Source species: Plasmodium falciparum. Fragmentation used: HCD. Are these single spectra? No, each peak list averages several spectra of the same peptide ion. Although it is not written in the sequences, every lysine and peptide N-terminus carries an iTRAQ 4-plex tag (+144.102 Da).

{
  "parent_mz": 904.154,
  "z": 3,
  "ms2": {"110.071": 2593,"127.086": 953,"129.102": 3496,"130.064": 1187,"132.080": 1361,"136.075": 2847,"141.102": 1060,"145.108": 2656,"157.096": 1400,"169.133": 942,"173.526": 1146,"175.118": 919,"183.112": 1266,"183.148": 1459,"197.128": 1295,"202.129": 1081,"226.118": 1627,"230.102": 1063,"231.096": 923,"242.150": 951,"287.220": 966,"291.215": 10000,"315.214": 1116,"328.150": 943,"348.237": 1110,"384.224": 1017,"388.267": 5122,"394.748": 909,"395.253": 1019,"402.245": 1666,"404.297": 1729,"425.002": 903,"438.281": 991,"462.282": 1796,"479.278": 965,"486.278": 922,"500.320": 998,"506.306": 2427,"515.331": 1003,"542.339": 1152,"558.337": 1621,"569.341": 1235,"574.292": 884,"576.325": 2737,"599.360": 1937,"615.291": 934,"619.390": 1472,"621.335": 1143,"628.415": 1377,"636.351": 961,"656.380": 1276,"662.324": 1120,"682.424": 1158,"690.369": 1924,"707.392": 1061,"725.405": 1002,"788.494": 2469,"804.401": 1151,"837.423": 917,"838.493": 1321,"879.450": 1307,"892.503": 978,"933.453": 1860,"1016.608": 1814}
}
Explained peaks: 136.08 = immonium Y, 145.11 = intact tag, 202.13 = b1, 287.22 = a2, 291.22 = y1, 315.21 = b2, 388.27 = y2, 394.75 = y5^2, 462.28 = b3, 558.34 = y8^2, 576.33 = b4, 690.37 = b5, 788.49 = y5, 804.40 = b6, 933.45 = b7, 1016.61 = y7
Peptide call: GIFNNNELTYGIDVIDMLRPK
Reliability: 0.99
Competing matches: n/a
Mods: only the fixed ones
Chemical formula: C116[13C]6H196N30[15N]2O35S
Calculated mass: 2709.4404 Da
Explained intensity: 40%
Bonds covered: 12 of 20